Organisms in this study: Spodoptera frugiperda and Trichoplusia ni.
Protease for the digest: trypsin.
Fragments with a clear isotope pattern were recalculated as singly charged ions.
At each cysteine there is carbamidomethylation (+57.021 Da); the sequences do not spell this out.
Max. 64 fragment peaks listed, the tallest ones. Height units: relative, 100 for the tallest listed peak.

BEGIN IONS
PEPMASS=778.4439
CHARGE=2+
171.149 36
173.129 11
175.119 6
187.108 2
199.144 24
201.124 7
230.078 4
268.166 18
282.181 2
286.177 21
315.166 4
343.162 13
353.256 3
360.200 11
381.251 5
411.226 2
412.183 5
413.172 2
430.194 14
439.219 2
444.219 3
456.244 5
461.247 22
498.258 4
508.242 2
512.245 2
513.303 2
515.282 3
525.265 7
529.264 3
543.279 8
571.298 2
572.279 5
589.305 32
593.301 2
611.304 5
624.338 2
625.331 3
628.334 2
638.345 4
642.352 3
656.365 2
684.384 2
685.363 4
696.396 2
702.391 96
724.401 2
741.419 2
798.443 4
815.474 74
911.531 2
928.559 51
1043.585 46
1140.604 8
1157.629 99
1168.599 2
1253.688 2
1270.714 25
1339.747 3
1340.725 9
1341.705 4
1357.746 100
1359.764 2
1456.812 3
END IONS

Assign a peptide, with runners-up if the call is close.
- VVSLNDLILQTGQR - 99%

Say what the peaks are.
{"171.149": "a2", "173.129": "SL-CO internal", "175.119": "y1", "187.108": "VS internal", "199.144": "b2", "201.124": "SL internal", "230.078": "ND internal", "268.166": "b3-H2O", "286.177": "b3", "315.166": "SLN internal", "343.162": "LND internal", "360.200": "y3", "381.251": "b4-H2O", "430.194": "SLND internal", "444.219": "y4-NH3", "456.244": "LNDL internal", "461.247": "y4", "513.303": "b5", "571.298": "y5-H2O", "572.279": "y5-NH3", "589.305": "y5", "611.304": "b6-NH3", "628.334": "b6", "684.384": "y6-H2O", "685.363": "y6-NH3", "702.391": "y6", "741.419": "b7", "798.443": "y7-NH3", "815.474": "y7", "911.531": "y8-NH3", "928.559": "y8", "1043.585": "y9", "1140.604": "y10-NH3", "1157.629": "y10", "1270.714": "y11", "1340.725": "y12-NH3", "1357.746": "y12", "1456.812": "y13"}

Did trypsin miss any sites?
Missed cleavages: none.

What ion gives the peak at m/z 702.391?
At m/z 702.391: y6, corresponding to the last 6 residues (LQTGQR), charge 1+.